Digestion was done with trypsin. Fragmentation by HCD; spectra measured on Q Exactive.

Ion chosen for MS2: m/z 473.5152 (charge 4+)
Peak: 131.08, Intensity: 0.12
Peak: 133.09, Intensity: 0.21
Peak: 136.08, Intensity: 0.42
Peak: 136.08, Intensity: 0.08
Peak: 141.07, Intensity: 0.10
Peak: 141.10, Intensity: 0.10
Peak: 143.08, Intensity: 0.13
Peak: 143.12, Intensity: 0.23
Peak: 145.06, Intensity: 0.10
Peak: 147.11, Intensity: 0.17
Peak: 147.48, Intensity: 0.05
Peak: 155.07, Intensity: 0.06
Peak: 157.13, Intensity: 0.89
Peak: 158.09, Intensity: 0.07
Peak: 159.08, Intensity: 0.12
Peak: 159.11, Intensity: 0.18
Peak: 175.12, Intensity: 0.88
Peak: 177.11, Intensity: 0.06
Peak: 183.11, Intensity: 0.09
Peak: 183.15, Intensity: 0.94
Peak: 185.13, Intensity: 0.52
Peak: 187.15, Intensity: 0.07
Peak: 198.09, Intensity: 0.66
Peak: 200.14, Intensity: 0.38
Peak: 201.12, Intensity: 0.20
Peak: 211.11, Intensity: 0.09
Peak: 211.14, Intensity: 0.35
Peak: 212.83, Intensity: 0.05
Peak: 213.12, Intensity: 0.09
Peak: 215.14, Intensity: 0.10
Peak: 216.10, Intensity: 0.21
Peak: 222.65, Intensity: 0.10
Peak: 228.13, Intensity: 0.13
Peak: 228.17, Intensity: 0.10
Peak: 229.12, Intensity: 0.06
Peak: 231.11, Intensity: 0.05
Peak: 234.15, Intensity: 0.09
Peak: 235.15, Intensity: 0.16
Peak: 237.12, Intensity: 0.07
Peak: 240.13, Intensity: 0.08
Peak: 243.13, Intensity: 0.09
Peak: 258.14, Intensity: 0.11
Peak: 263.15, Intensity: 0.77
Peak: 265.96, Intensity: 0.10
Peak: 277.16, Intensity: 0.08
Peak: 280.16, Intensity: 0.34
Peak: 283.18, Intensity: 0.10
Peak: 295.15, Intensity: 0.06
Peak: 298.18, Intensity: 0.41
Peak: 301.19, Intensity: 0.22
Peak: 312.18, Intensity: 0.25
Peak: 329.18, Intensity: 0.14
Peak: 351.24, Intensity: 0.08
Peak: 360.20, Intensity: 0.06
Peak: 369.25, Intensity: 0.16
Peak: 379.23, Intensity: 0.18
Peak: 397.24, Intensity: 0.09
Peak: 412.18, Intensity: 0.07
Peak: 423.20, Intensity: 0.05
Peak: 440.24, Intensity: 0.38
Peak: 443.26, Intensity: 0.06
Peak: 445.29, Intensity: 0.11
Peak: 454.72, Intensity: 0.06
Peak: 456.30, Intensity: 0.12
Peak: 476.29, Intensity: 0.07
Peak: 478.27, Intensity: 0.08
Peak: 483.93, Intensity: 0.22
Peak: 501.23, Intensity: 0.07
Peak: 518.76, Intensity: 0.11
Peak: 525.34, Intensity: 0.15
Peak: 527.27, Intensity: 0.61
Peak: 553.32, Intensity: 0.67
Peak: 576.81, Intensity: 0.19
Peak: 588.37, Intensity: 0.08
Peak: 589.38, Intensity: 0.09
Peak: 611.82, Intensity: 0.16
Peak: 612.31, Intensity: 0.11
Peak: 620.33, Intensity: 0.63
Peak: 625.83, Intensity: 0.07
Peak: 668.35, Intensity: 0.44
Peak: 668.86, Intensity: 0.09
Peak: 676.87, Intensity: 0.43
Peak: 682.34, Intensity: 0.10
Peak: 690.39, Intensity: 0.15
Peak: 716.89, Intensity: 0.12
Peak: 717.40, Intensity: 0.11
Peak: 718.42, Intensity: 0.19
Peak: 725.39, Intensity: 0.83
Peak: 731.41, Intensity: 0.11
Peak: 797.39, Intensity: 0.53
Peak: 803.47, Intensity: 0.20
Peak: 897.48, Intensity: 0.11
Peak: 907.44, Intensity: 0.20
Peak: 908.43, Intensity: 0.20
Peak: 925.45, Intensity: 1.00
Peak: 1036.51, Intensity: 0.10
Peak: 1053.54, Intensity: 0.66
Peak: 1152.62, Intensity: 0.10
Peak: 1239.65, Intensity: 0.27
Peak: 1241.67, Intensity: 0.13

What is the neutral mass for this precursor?
With 1.00728 as the proton mass, (m/z − 1.00728) × 4 = 1890.032 Da.

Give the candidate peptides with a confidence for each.
* IASGLPLSVKQEDIQHR: 0.99

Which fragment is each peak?
AS-CO internal 131.08, AS-H2O internal 141.07, SG internal 145.06, a2 157.13, y1-NH3 158.09, AS internal 159.08, y1 175.12, LS-H2O internal 183.11, LP-CO internal 183.15, b2 185.13, ASG-H2O internal 198.09, LS internal 201.12, LP internal 211.14, ASG internal 216.10, VK internal 228.17, DI internal 229.12, SGL-H2O internal 240.13, SGL internal 258.14, y4++ 277.16, PLS-H2O internal 280.16, y2-NH3 295.15, PLS internal 298.18, a4 301.19, y2 312.18, b4 329.18, PLSV internal 397.24, y3 440.24, SVKQ internal 443.26, y7-NH3++ 454.72, y12+++ 483.93, KQED internal 501.23, y8-NH3++ 518.76, PLSVK internal 525.34, y8++ 527.27, y4 553.32, y9++ 576.81, y10-NH3++ 611.82, y10++ 620.33, y5 668.35, y11++ 676.87, y12-NH3++ 716.89, b14-H2O++ 717.40, y12++ 725.39, y6 797.39, y7-H2O 907.44, y7 925.45, y8-NH3 1036.51, y8 1053.54, y9 1152.62, y10 1239.65

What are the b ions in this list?
b2 and b4.

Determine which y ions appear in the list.
y1, y2, y3, y4, y5, y6, y7, y8, y9, y10, y11 and y12.

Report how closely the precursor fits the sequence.
Calculated m/z: 473.5154; error: -0.3 ppm.